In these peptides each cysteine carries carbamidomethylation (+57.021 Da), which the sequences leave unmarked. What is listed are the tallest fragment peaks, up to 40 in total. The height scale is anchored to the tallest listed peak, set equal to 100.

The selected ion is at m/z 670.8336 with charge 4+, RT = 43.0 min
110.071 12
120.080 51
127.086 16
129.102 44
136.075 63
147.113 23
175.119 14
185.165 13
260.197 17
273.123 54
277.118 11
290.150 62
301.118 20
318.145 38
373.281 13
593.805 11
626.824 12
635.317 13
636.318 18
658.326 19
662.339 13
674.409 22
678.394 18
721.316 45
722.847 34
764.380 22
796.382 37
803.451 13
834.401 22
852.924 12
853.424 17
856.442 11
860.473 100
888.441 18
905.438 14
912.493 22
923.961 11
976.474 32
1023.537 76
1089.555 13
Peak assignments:
immonium H	110.071
immonium F	120.080
y1-H2O	129.102
immonium Y	136.075
y1	147.113
y10++	593.805
y11++	658.326
b6	721.316
y12++	722.847
y13-CH4SO++	764.380
y13++	796.382
b7	834.401
y14++	852.924
y14++ M+1	853.424
y15-CH4SO++	856.442
y15++	888.441
b8	905.438
y16++	923.961
b9	976.474
b10	1089.555
What it could be: {"KDGYEQIAALFEETAINERM[+15.9949]HAK": "very likely"}
Modifications: oxidation on M20
Formula: C116H182N32O39S
Theoretical neutral mass: 2679.2963 Da
Precursor mass error: +3.4 ppm
Intensity explained: 48%
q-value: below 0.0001
Observed mass: 2679.305 Da

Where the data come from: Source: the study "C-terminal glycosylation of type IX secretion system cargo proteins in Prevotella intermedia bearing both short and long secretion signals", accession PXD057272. Sampled organism(s): Prevotella intermedia ATCC 25611 = DSM 20706. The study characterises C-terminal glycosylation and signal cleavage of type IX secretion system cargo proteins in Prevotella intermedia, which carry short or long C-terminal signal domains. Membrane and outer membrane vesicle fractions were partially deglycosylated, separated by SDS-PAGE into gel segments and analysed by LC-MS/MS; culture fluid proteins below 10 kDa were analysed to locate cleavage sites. Experimental condition: strain: ATCC 25611; medium: brain-heart infusion and tryptic soy broth with hemin, vitamin K and cysteine; time: 24 h growth. Proteolysis was carried out with trypsin. Acquisition was done on Orbitrap Fusion Lumos.